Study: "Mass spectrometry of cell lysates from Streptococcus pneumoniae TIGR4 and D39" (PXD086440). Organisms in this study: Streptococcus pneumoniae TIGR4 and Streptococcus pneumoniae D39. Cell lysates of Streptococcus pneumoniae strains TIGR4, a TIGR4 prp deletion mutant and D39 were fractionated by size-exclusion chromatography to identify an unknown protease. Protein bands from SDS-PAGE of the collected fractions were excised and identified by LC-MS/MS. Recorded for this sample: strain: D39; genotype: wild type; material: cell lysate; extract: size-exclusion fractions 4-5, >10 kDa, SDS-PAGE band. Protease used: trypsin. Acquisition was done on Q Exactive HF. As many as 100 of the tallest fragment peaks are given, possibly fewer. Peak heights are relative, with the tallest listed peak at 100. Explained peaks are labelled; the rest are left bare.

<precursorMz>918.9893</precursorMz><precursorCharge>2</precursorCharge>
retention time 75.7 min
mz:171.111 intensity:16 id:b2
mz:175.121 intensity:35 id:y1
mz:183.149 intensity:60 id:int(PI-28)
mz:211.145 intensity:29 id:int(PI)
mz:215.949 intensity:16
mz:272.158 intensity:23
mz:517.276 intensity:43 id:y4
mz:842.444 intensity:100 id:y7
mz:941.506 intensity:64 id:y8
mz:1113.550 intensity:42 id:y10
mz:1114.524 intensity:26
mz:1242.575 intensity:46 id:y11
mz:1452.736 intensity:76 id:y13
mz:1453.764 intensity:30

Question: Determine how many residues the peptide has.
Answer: 17 amino acid residues.

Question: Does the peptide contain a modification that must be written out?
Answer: Negative.

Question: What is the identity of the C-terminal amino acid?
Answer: Arginine, symbol R.

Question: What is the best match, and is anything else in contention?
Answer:
* LGLTPIEGDVPIDNLDR (prob. 0.99)

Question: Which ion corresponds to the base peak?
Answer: Ion y7 is the peak at m/z 842.444: the last 7 residues (PIDNLDR), charge 1+.

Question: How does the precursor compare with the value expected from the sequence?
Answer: Computed m/z 918.9887, giving +0.6 ppm error.

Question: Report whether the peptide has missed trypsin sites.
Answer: Count: 0.